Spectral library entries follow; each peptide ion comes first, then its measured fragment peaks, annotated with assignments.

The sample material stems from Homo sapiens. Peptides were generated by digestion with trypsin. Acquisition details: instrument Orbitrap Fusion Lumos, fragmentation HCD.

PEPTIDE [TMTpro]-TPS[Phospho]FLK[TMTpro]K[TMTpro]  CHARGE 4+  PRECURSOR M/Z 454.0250
- 115.087 ... 12
- 120.081 ... 134 "imm. F"
- 136.076 ... 11
- 139.087 ... 11
- 144.081 ... 34
- 167.082 ... 25
- 172.076 ... 145
- 173.150 ... 17
- 175.119 ... 15
- 179.170 ... 22
- 189.102 ... 13
- 189.637 ... 21
- 217.097 ... 41
- 229.158 ... 37
- 230.170 ... 94
- 232.177 ... 11
- 233.165 ... 13
- 233.180 ... 41
- 245.092 ... 15
- 248.194 ... 23
- 281.873 ... 10
- 286.155 ... 147
- 304.211 ... 20
- 305.215 ... 495 "cleaved tag"
- 314.150 ... 14
- 323.206 ... 12
- 324.196 ... 90
- 334.241 ... 26
- 337.203 ... 81
- 345.707 ... 17
- 346.209 ... 465
- 360.257 ... 13
- 362.236 ... 188
- 362.272 ... 42
- 378.267 ... 146 "a1"
- 387.285 ... 12
- 388.252 ... 91
- 388.288 ... 233
- 405.259 ... 24
- 406.262 ... 999 "b1"
- 411.222 ... 12
- 441.814 ... 22
- 442.315 ... 446 "y2²⁺"
- 450.317 ... 15
- 451.320 ... 401 "y1"
- 461.304 ... 71
- 476.316 ... 19
- 498.857 ... 146 "y3²⁺"
- 520.342 ... 45
- 546.395 ... 11 "internal LK[TMTpro]"
- 554.326 ... 14
- 560.337 ... 13
- 564.404 ... 15
- 572.336 ... 127 "b3-H3PO4"
- 572.391 ... 20 "y4²⁺"
- 579.415 ... 22
- 606.901 ... 17 "y5-H3PO4²⁺"
- 620.899 ... 53
- 647.383 ... 14 "y5-NH3²⁺"
- 654.459 ... 23
- 673.400 ... 17
- 675.377 ... 20
- 691.409 ... 122
- 701.393 ... 17
- 705.462 ... 18
- 719.404 ... 159 "b4-H3PO4"
- 722.486 ... 83
- 723.484 ... 95
- 725.495 ... 41
- 726.496 ... 58
- 728.504 ... 82
- 804.706 ... 16
- 812.432 ... 14
- 832.523 ... 14
- 833.067 ... 14
- 833.795 ... 10
- 835.569 ... 32
- 836.568 ... 35
- 838.577 ... 23
- 841.587 ... 29
- 844.139 ... 11
- 916.477 ... 12
- 943.671 ... 12
- 1017.524 ... 20
- 1017.639 ... 11
- 1080.654 ... 21
- 1085.671 ... 12
- 1086.672 ... 15
- 1387.968 ... 11
Certainty: 99%